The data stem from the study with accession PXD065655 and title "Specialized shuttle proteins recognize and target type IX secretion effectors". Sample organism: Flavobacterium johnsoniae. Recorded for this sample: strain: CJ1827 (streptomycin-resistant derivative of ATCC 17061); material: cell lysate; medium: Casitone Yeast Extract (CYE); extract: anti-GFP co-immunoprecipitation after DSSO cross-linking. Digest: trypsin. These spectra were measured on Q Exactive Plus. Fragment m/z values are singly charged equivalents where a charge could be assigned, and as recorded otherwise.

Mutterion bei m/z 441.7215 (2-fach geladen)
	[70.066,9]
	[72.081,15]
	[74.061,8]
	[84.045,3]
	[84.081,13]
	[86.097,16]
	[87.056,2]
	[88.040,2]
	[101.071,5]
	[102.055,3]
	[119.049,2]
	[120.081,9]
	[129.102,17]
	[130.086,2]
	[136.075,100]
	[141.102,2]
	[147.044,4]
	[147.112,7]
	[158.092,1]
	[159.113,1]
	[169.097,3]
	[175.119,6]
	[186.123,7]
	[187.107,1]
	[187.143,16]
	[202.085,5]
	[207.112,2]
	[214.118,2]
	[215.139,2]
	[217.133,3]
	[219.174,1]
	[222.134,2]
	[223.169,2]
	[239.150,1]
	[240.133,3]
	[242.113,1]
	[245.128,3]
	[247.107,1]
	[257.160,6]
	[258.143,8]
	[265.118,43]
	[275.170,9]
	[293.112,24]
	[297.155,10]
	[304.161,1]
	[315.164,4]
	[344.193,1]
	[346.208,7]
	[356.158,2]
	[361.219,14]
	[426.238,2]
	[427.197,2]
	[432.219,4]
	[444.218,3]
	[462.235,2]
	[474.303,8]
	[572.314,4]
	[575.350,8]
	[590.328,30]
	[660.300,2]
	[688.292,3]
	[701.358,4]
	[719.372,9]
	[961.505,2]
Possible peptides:
1. YEFPAQK: 99%
Mods: none | Formula: C42H59N9O12 | Explained intensity: 68% | Backbone bonds with an ion: 6 of 6 | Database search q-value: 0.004 | Measured neutral mass: 881.428 Da
Fragment matches: 136.075 -> immonium Y, 265.118 -> a2, 590.328 -> y5, 293.112 -> b2, 129.102 -> y1-H2O, 84.081 -> immonium K-NH3, 297.155 -> int PAQ, 275.170 -> y2, 120.081 -> immonium F, 719.372 -> y6, 70.066 -> immonium P, 258.143 -> y2-NH3, 147.112 -> y1, 346.208 -> y3, 257.160 -> y2-H2O, 101.071 -> immonium Q, 701.358 -> y6-H2O, 169.097 -> int PA, 102.055 -> immonium E, 84.045 -> immonium E-H2O, 217.133 -> int FP-CO, 245.128 -> int FP, 130.086 -> y1-NH3, 222.134 -> y4²⁺, 426.238 -> y4-NH3, 141.102 -> int PA-CO